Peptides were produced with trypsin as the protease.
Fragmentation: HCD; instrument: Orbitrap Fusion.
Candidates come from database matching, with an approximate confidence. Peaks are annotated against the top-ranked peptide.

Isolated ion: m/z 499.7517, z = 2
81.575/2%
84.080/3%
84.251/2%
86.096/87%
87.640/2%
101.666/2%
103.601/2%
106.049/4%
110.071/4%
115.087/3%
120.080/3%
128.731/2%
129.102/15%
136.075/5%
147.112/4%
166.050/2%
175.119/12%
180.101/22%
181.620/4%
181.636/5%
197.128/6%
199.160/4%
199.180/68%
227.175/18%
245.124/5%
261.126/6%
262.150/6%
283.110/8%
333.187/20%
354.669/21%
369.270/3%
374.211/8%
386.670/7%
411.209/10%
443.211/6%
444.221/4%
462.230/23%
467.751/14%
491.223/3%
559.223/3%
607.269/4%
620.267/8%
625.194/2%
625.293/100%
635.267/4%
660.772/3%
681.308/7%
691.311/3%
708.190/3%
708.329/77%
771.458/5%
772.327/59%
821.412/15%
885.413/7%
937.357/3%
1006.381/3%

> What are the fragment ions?
175.119 y1
262.150 y2
333.187 y3
462.230 y4
625.293 y5
772.327 y6
386.670 y6++
885.413 y7
443.211 y7++
227.175 b2
374.211 b3
245.124 y2-NH3
444.221 y4-H2O
708.329 y6-CH4SO
354.669 y6-CH4SO++
821.412 y7-CH4SO
411.209 y7-CH4SO++
199.180 a2
467.751 parent-CH4SO++
261.126 LM[Oxidation] internal
86.096 imm L/I
136.075 imm Y

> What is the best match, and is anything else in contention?
1. LLM[Oxidation]YEASR	99%

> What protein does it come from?
Uracil phosphoribosyltransferase, chloroplastic (UPP, Q9M336), residues 116 to 123; it is shared, with other genes numbering 1.